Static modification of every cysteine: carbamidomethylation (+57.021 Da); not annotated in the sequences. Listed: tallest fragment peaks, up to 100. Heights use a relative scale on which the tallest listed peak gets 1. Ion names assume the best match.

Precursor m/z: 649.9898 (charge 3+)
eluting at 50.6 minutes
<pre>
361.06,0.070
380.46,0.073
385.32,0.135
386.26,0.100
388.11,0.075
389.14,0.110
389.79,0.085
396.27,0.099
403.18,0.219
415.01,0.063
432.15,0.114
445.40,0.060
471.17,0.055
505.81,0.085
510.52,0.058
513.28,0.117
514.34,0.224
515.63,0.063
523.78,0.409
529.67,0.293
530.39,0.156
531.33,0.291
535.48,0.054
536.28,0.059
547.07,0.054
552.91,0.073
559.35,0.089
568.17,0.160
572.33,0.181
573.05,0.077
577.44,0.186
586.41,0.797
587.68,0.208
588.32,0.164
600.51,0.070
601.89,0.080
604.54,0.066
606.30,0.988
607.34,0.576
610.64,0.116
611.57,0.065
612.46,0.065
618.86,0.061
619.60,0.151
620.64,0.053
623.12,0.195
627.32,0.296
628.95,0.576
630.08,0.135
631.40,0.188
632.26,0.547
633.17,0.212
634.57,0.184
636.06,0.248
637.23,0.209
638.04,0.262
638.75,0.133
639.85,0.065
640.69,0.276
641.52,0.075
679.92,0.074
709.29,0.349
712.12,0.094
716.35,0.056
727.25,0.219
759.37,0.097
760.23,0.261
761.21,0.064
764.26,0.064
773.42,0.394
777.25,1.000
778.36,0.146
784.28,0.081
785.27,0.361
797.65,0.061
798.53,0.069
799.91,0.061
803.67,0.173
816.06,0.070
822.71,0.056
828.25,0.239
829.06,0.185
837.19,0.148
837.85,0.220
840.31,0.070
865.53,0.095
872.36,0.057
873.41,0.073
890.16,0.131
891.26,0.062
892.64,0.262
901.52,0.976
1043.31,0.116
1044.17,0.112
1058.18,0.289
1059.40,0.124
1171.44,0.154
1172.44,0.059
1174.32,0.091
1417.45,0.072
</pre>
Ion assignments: 403.18 -> y3+ +QQK; 531.33 -> y4+ +Q; 777.25 -> y6+ +MD; 389.14 -> y6++; 890.16 -> y7+ +I; 568.17 -> y9++ +DE; 865.53 -> y15++; 727.25 -> b7+; 529.67 -> b10++ +SDE; 1171.44 -> b11+ +I; 586.41 -> b11++; 1417.45 -> b13+ +MD; 709.29 -> b13++; 773.42 -> b14++ +Q; 837.85 -> b15++ +Q; 901.52 -> b16++ +Q; 513.28 -> y4-H2O+; 760.23 -> y6-NH3+; 872.36 -> y7-H2O+; 873.41 -> y7-NH3+; 432.15 -> a4+; 577.44 -> b11-H2O++ or y15+++; 761.21 -> y6-NH3+ isotope; 778.36 -> y6+ isotope; 891.26 -> y7+ isotope; 1172.44 -> b11+ isotope
Shortlist:
1) SMIKPAVSDEIMDQQQK: 0.99
PTMs: none
Formula: C81H138N22O29S2
Precursor error: +1.8 ppm
Matched intensity: 36%
Backbone bonds with an ion: 9 of 16
Source protein: Advillin (Avil, O88398)
Residues: 231-247
Species: Mus musculus
Residues the ladder does not order: S1-M2, I3-V7, D9-E10, M12-D13

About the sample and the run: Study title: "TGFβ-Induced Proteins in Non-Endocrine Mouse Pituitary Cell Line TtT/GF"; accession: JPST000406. organism=Mus musculus. Recorded for this sample: strain: TtT/GF; material: cultured cells; silac mix: vehicle (light) and SB431542 TGFβ receptor I inhibitor (heavy); fraction: fraction 5. Digested with trypsin. These spectra were measured on LTQ Orbitrap. The fragment scans are low resolution (about ±0.5 m/z).